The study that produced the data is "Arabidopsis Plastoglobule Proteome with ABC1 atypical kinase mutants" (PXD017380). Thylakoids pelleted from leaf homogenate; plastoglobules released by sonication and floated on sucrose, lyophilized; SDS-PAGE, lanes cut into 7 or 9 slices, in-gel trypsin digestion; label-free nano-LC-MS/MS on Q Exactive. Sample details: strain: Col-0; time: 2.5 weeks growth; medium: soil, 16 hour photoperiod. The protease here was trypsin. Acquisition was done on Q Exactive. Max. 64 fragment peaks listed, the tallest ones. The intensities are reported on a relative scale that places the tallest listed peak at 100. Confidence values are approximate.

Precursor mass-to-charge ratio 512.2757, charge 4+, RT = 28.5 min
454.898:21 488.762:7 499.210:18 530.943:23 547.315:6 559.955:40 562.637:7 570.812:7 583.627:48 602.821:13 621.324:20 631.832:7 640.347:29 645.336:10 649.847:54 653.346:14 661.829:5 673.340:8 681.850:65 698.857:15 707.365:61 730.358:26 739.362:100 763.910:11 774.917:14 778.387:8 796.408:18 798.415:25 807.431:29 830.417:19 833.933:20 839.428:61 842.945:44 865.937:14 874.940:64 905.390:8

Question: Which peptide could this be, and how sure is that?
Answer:
1) IAIASLDGTEVGGREM(ox)RVR 0.99

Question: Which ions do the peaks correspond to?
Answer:
- y12+++, 454.90
- y8++, 488.76
- y14+++, 530.94
- y15+++, 559.96
- y16+++, 583.63
- y10++, 602.82
- y17+++, 621.32
- y11++, 653.35
- y12-NH3++, 673.34
- y12++, 681.85
- y13-CH4SO++, 707.37
- y13-H2O++, 730.36
- y13++, 739.36
- y15-H2O++, 830.42
- y15++, 839.43
- y16-CH4SO++, 842.95
- y16-H2O++, 865.94
- y16++, 874.94

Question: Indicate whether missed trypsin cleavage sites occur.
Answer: It contains 2, located after R14 and R17.